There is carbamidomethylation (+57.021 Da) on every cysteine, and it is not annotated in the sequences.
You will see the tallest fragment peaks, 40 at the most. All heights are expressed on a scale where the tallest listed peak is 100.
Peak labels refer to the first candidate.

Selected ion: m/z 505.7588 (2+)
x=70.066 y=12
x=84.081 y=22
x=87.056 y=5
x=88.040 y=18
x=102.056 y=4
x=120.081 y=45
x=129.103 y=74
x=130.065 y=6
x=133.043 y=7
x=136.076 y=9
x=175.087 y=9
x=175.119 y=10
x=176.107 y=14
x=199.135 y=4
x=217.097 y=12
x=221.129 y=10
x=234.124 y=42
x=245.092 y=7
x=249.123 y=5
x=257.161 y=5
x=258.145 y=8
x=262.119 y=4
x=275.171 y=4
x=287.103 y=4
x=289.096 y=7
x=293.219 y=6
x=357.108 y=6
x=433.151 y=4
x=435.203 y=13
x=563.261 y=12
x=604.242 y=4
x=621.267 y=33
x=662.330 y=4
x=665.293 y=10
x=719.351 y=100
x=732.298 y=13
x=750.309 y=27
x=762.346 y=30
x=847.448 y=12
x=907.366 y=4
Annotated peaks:
175.119 y1
563.261 y4
662.330 y5
719.351 y6
847.448 y7
433.151 y3-NH3
84.081 imm. K-NH3
88.040 imm. D
133.043 imm. C(cam)
136.076 imm. Y
First choice: YKGVICDR - 99%
Modifications: only the fixed ones | Molecular formula: C43H71N13O13S | Theoretical neutral mass: 1009.5015 Da | Precursor error: +1.5 ppm | Intensity explained: 32% | Cleavages seen: 5 of 7 | Order taken from the database: I5-D7

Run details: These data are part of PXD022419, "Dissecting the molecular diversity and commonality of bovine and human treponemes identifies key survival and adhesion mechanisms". Sample conditions: organism: Treponema phagedenis; material: cell pellet. The digest was prepared with trypsin. MS instrument: Q Exactive.